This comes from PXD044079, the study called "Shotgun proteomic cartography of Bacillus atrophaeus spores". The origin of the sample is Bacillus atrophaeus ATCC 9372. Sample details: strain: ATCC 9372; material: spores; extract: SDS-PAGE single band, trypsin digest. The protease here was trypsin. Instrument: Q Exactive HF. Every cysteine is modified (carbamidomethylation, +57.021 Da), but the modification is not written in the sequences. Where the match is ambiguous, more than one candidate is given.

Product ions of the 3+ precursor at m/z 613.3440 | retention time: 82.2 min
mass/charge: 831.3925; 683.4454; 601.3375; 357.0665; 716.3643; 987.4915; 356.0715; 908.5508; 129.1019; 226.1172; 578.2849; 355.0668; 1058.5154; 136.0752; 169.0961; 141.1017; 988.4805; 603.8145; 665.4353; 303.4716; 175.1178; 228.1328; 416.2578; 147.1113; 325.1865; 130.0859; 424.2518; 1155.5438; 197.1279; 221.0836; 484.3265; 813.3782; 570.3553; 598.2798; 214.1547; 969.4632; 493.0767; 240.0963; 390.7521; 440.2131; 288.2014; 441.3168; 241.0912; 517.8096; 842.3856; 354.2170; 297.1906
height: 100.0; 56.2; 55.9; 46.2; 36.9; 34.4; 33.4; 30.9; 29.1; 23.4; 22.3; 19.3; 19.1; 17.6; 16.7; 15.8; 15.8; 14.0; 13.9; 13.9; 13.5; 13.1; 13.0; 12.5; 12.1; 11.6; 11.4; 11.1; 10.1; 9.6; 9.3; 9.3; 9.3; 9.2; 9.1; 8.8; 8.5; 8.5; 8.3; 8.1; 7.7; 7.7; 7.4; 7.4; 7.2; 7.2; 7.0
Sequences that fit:
- KINITIPAGVDDGQQLR (very high)
Elemental formula: C79H136N24O26
Error: +2.4 ppm
Intensity explained: 61%
Protein: Chaperone protein DnaJ (dnaJ, A0ABM5LZD0)
Protein positions: 212-228
Observed mass: 1837.010 Da
Assignments:
m/z 141.1017: internal-PA-CO
m/z 169.0961: internal-PA
m/z 175.1178: y1
m/z 226.1172: internal-PAG
m/z 228.1328: internal-IN
m/z 288.2014: y2
m/z 325.1865: internal-PAGV
m/z 390.7521: b7 2+
m/z 416.2578: y3
m/z 440.2131: internal-PAGVD
m/z 570.3553: b5
m/z 578.2849: y11 2+
m/z 601.3375: y5
m/z 665.4353: b6-H2O
m/z 683.4454: b6
m/z 716.3643: y6
m/z 813.3782: y7-H2O
m/z 831.3925: y7
m/z 908.5508: b9
m/z 969.4632: y9-H2O
m/z 987.4915: y9
m/z 1058.5154: y10